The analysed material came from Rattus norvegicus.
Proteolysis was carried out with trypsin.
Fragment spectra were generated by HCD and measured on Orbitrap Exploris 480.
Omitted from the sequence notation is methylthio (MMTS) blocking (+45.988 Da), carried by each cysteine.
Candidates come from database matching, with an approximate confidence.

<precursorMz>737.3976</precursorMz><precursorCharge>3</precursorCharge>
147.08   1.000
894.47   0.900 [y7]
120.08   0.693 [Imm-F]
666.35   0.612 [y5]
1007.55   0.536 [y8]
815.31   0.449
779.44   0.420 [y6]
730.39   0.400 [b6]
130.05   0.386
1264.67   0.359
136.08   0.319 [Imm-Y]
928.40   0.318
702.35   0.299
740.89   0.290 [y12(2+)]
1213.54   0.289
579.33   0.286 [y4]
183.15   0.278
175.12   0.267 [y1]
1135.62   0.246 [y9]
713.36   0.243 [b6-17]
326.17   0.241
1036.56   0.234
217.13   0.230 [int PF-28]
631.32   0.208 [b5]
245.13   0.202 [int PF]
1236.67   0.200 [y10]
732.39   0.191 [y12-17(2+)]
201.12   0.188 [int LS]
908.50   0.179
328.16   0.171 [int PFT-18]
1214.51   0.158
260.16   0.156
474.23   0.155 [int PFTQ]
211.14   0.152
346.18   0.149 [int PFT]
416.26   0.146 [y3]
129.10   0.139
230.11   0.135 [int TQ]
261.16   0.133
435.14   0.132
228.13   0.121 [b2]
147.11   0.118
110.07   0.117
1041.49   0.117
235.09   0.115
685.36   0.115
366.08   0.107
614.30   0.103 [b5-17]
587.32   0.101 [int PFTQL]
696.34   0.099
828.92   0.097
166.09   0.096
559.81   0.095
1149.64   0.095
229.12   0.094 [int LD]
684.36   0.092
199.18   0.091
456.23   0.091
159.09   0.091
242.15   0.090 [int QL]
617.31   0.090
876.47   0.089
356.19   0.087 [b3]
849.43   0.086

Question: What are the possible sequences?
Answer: LNQQFVPFTQLDLSYLQR
Confidence: 0.99
Likely interfering peptide: LCGDLISCFQER (2+), giving b4 (435.14), y7 (928.40), y8 (1041.49), y10 (1213.54)